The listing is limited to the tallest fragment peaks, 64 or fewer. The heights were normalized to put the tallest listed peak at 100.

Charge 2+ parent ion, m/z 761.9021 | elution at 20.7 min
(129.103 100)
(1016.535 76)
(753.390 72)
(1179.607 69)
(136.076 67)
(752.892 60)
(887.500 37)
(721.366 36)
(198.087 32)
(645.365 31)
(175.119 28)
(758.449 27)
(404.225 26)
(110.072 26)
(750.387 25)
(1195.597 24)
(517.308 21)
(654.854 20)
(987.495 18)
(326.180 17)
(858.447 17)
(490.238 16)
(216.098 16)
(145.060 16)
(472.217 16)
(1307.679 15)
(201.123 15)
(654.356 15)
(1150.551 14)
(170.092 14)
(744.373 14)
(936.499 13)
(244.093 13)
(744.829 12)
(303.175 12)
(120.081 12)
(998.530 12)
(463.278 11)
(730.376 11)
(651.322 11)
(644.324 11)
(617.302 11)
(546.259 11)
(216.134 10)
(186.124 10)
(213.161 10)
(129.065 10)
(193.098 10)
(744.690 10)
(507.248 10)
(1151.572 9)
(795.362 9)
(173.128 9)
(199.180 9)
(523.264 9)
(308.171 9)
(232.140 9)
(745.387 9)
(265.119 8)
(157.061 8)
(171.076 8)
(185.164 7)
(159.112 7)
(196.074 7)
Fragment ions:
175.12	y1
232.14	y2
303.18	y3
404.23	y4
517.31	y5
645.37	y6
758.45	y7
887.50	y8
1016.54	y9
1179.61	y10
1307.68	y11
654.36	y11²⁺
216.10	b2
507.25	b4
998.53	y9-H2O
198.09	b2-H2O
326.18	b3-H2O
752.89	p-H2O²⁺
753.39	p-NH3²⁺
129.07	int(AG)
216.13	int(SK)
136.08	Y immonium
654.85	y11²⁺+i
Interpretation: QSKYEELQITAGR [0.90]
Theoretical neutral mass: 1521.7787 Da | Error: +7.2 ppm | Intensity explained: 53% | Backbone bonds with an ion: 11 of 12 | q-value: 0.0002 | Organism: Homo sapiens

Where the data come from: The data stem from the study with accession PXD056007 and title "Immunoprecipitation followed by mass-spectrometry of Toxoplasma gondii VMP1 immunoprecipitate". The specimen is from Toxoplasma gondii RH. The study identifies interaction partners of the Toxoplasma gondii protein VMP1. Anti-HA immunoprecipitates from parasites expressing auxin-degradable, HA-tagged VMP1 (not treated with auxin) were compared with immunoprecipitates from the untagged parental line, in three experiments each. The peptides result from digestion with trypsin. The peptide ions were fragmented by HCD; the mass spectrometer was Q Exactive HF.